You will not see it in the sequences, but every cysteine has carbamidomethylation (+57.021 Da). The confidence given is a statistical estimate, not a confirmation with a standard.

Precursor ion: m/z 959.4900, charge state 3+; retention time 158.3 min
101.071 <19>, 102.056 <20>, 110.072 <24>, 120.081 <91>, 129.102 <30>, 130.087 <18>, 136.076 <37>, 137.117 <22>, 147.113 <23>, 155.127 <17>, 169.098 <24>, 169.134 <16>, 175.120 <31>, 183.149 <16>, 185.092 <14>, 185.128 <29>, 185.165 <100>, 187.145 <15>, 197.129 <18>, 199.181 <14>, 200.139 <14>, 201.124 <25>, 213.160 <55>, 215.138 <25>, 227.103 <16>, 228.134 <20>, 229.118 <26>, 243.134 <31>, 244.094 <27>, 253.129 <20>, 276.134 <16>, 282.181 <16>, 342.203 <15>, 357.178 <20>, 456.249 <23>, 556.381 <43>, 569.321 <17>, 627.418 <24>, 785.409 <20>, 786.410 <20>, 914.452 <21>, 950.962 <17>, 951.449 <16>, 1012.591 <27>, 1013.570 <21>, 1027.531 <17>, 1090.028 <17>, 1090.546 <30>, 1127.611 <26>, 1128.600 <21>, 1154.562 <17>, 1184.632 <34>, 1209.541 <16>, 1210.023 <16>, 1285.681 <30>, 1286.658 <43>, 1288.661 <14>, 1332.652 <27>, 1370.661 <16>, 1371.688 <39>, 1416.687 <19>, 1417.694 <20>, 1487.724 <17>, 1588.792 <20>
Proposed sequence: IVENLQ[Deamidated]SFNEITAMTGDGVNDAPALKK
Probability: 0.50
Other contenders: IVENLQSFN[Deamidated]EITAMTGDGVNDAPALKK, 0.30; IVENLQSFNEITAMTGDGVNDAPALKK with an M+1 precursor, 0.15
Annotated peaks for the leading candidate: 185.165 (a2), 120.081 (imm F), 213.160 (b2), 556.381 (y5), 1371.688 (b12-H2O), 1184.632 (y12), 243.134 (int LQ[Deamidated]), 1285.681 (y13), 129.102 (y1-H2O), 185.128 (int AL), 1332.652 (y25(2+)), 244.094 (int EN), 1012.591 (y10), 229.118 (int VE), 1127.611 (y11), 201.124 (int VE-CO), 215.138 (int IT), 627.418 (y6), 169.098 (int AP), 147.113 (y1), 456.249 (b4), 914.452 (b8-H2O), 1588.792 (y16), 786.410 (b7+i), 357.178 (int ENL), 102.056 (imm E), 1417.694 (y14+i), 785.409 (b7), 228.134 (int NL), 1416.687 (y14), 130.087 (y1-NH3), 197.129 (int IT-H2O), 1090.028 (y21(2+)), 569.321 (b5), 1154.562 (y22(2+)), 1487.724 (y15), 282.181 (int PAL), 342.203 (b3), 187.145 (int IT-CO), 200.139 (int NL-CO), 1288.661 (b11)

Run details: Biological source: Homo sapiens. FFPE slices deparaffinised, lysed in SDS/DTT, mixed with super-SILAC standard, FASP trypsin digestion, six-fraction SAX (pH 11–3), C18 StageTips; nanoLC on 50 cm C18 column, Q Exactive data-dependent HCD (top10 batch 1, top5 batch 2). The sample: material: formalin-fixed paraffin-embedded tumor tissue; clinical group: diffuse large B-cell lymphoma; mixed: patient tumor and super-SILAC cell line standard; extract: tryptic peptides, strong anion exchange fractionation. The protease used was trypsin. MS/MS fragmentation: HCD.